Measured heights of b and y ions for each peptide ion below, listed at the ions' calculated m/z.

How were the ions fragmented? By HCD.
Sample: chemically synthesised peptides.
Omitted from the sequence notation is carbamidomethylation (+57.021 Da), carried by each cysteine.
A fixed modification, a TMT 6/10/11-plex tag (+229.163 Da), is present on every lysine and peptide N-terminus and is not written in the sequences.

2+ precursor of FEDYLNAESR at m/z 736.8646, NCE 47
-----
175.12 : 66 y1;
262.15 : 82 y2;
377.24 : 23 b1;
391.19 : 13 y3;
462.23 : 9 y4;
506.28 : 17 b2;
576.27 : 4 y5;
621.31 : 100 b3;
689.36 : 3 y6;
784.37 : 25 b4;
852.42 : 10 y7;
897.46 : 6 b5;
967.45 : 2 y8;
1011.50 : 4 b6
-----

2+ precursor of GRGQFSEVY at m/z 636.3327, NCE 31
-----
182.08 : 9 y1;
281.15 : 7 y2;
314.69 : 2 b4²⁺;
388.22 : 2 b5²⁺;
431.74 : 5 b6²⁺;
443.29 : 2 b2;
496.26 : 100 b7²⁺;
500.31 : 1 b3;
545.80 : 53 b8²⁺;
775.44 : 3 b5;
862.47 : 3 b6;
985.47 : 1 y8;
991.52 : 25 b7;
1090.58 : 5 b8
-----

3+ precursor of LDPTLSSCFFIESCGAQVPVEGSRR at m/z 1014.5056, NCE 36
-----
175.12 : 15 y1;
238.14 : 3 y4²⁺;
331.22 : 1 y2;
343.25 : 15 b1;
400.72 : 8 y7²⁺;
450.26 : 2 y8²⁺;
458.28 : 79 b2;
475.27 : 14 y4;
549.80 : 1 y10²⁺;
555.33 : 1 b3;
578.32 : 3 y11²⁺;
604.32 : 2 y5;
656.38 : 12 b4;
658.33 : 2 y12²⁺;
701.85 : 15 y13²⁺;
766.37 : 6 y14²⁺;
769.47 : 21 b5;
800.44 : 16 y7;
822.91 : 3 y15²⁺;
856.50 : 11 b6;
896.44 : 5 y16²⁺;
899.51 : 3 y8;
943.53 : 10 b7;
969.98 : 3 y17²⁺;
1027.56 : 1 y9;
1049.99 : 3 y18²⁺;
1093.51 : 3 y19²⁺;
1098.60 : 2 y10;
1103.56 : 16 b8;
1137.03 : 7 y20²⁺;
1155.62 : 3 y11;
1193.57 : 4 y21²⁺;
1244.09 : 3 y22²⁺;
1250.63 : 18 b9;
1292.62 : 100 y23²⁺;
1315.65 : 2 y12;
1350.13 : 6 y24²⁺;
1397.70 : 19 b10;
1402.69 : 7 y13;
1434.20 : 6 b24²⁺;
1510.78 : 6 b11;
1531.73 : 2 y14;
1639.82 : 4 b12
-----

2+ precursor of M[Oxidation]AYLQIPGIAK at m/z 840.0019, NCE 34
-----
376.28 : 16 y1;
377.21 : 7 b1;
447.31 : 15 y2;
448.24 : 6 b2;
560.40 : 4 y3;
611.31 : 6 b3;
617.42 : 4 y4;
714.47 : 100 y5;
724.39 : 6 b4;
827.56 : 16 y6;
852.45 : 18 b5;
955.61 : 9 y7;
965.53 : 15 b6;
1068.70 : 9 y8;
1231.76 : 4 y9;
1302.80 : 5 y10
-----

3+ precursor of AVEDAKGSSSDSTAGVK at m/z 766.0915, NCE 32
-----
644.35 : 50 b4;
753.40 : 100 b11²⁺;
791.48 : 50 y6;
826.96 : 75 y13²⁺
-----

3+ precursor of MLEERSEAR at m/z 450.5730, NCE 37
-----
175.12 : 86 y1;
246.16 : 89 y2;
309.67 : 36 y5²⁺;
361.21 : 46 b1;
374.19 : 100 y6²⁺;
375.20 : 11 y3;
438.71 : 7 y7²⁺;
444.74 : 13 b5²⁺;
462.23 : 40 y4;
474.29 : 48 b2;
488.26 : 6 b6²⁺;
495.25 : 9 y8²⁺;
552.78 : 39 b7²⁺;
588.30 : 20 b8²⁺;
603.34 : 56 b3;
732.38 : 13 b4
-----

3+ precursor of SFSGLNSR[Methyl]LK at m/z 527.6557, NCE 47
-----
317.20 : 52 b1;
330.24 : 2 y3²⁺;
373.76 : 4 y4²⁺;
376.28 : 100 y1;
464.27 : 32 b2;
489.36 : 90 y2;
515.83 : 2 y7²⁺;
546.80 : 3 b8²⁺;
551.30 : 34 b3;
559.35 : 6 y8²⁺;
608.32 : 98 b4;
632.88 : 5 y9²⁺;
721.41 : 29 b5;
835.45 : 16 b6;
922.48 : 6 b7;
1030.66 : 2 y7;
1117.69 : 4 y8
-----

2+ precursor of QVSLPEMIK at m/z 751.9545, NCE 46
-----
358.23 : 100 b1;
376.28 : 16 y1;
457.30 : 34 b2;
489.36 : 4 y2;
544.33 : 25 b3;
620.40 : 2 y3;
657.41 : 3 b4
-----

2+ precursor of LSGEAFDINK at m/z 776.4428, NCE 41
-----
343.25 : 77 b1;
376.28 : 55 y1;
430.29 : 39 b2;
487.31 : 29 b3;
490.32 : 56 y2;
603.40 : 52 y3;
616.35 : 91 b4;
687.39 : 51 b5;
718.43 : 18 y4;
834.46 : 18 b6;
865.50 : 11 y5;
936.54 : 9 y6;
949.48 : 100 b7;
1062.57 : 7 b8;
1065.58 : 2 y7;
1122.60 : 4 y8;
1176.61 : 5 b9;
1209.63 : 7 y9
-----

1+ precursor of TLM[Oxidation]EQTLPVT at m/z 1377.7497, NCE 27
-----
331.22 : 1 b1;
444.30 : 3 b2;
591.34 : 3 b3;
720.38 : 6 b4;
848.44 : 10 b5;
949.49 : 28 b6;
1062.57 : 100 b7;
1159.62 : 3 b8;
1258.69 : 23 b9
-----

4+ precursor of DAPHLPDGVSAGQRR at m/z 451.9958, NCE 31
-----
175.12 : 5 y1;
325.68 : 57 b4²⁺;
337.69 : 1 y6²⁺;
345.20 : 3 b1;
348.18 : 10 y10³⁺;
382.22 : 6 b5²⁺;
415.73 : 47 y8²⁺;
416.23 : 39 b2;
473.25 : 11 y9²⁺;
513.29 : 31 b3;
516.77 : 1 b8²⁺;
521.77 : 100 y10²⁺;
578.32 : 12 y11²⁺;
646.84 : 1 y12²⁺;
650.35 : 18 b4;
674.37 : 2 y6;
763.43 : 2 b5
-----